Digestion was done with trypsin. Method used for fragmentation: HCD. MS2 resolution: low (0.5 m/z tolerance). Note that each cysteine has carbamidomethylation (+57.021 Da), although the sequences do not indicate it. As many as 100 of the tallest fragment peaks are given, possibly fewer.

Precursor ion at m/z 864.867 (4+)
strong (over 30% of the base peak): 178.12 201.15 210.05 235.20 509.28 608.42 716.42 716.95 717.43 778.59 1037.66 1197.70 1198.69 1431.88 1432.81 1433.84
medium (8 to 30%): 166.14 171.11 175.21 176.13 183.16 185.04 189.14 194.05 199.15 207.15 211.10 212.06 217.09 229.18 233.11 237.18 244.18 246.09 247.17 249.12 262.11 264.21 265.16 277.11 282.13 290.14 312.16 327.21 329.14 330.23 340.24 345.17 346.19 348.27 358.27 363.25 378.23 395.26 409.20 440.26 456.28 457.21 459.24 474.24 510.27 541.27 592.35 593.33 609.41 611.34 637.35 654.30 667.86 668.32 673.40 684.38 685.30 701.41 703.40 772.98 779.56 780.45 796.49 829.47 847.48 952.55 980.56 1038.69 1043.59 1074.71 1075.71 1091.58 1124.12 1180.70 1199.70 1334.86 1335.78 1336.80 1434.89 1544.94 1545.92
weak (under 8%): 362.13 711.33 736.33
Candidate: EVECTTYSEICTM(+15.99)EYLPHCGSDGIVYGNR
Confidence: 0.50
Next best: EVECTTYSEICTM(+15.99)EYIPHCGSDGIVYGNR (confidence 0.50)
Interpreted peaks, taking the likeliest candidate:
mz,ion
175.21,y1
201.15,a2
229.18,b2
330.23,a3
346.19,y3
358.27,b3
509.28,y4
510.27,y4 iso1
608.42,y5
609.41,y5 iso1
716.42,y13(2+)
772.98,y14(2+)
778.59,y7
779.56,y7 iso1
952.55,b8-H2O
980.56,y9
1037.66,y10
1038.69,y10 iso1
1197.70,y11
1198.69,y11 iso1
1334.86,y12
1335.78,y12 iso1
1431.88,y13
1432.81,y13 iso1
1544.94,y14
1545.92,y14 iso1